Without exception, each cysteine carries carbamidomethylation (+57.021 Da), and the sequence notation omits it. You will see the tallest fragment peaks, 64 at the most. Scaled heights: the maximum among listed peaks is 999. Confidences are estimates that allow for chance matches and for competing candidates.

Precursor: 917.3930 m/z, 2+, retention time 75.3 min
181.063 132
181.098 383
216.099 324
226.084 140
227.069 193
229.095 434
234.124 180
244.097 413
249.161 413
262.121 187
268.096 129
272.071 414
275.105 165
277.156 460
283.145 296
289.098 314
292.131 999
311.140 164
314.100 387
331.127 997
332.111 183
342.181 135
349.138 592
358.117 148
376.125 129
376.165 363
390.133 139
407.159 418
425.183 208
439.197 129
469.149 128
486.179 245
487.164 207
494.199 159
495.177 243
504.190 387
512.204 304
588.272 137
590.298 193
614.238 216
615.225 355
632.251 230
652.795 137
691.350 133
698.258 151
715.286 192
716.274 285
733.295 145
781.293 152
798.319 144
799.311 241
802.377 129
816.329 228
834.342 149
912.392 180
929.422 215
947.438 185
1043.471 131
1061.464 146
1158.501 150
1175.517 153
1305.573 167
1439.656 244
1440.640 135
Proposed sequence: QCSQQTTLNNFYQDS, confident
Molecular formula: C75H112N22O30S
Calculated mass: 1832.7635 Da
Mass error: +4.3 ppm
Share of listed intensity explained: 70%
Backbone bonds with an ion: 11 of 14
Precursor neutral mass: 1832.771 Da
Termini: one end was not made by the enzyme
Stretches of unproven order: Q1-C2, Q13-S15
Assignments:
m/z 349.138: y3
m/z 512.204: y4
m/z 289.098: b2
m/z 376.125: b3
m/z 504.190: b4
m/z 632.251: b5
m/z 733.295: b6
m/z 834.342: b7
m/z 947.438: b8
m/z 1061.464: b9
m/z 1175.517: b10
m/z 331.127: y3-H2O
m/z 332.111: y3-NH3
m/z 494.199: y4-H2O
m/z 495.177: y4-NH3
m/z 1440.640: y12-H2O
m/z 272.071: b2-NH3
m/z 358.117: b3-H2O
m/z 486.179: b4-H2O
m/z 487.164: b4-NH3
m/z 614.238: b5-H2O
m/z 615.225: b5-NH3
m/z 715.286: b6-H2O
m/z 716.274: b6-NH3
m/z 816.329: b7-H2O
m/z 929.422: b8-H2O
m/z 1043.471: b9-H2O
m/z 1158.501: b10-NH3
m/z 1305.573: b11-NH3
m/z 216.099: internal SQ
m/z 229.095: internal NN
m/z 234.124: internal NF-CO
m/z 262.121: internal NF
m/z 283.145: internal FY-CO
m/z 292.131: internal YQ
m/z 311.140: internal FY
m/z 342.181: internal LNN
m/z 376.165: internal NNF
m/z 407.159: internal YQD
m/z 425.183: internal NFY
m/z 439.197: internal FYQ

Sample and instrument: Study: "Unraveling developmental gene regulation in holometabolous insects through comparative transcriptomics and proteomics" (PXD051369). Species sampled: Bombyx mori. Sample details: material: whole animal; time: egg, freshly laid (white); stage: egg. For digestion, trypsin was used. Tandem mass spectra were obtained on Orbitrap Exploris 480 by means of HCD fragmentation.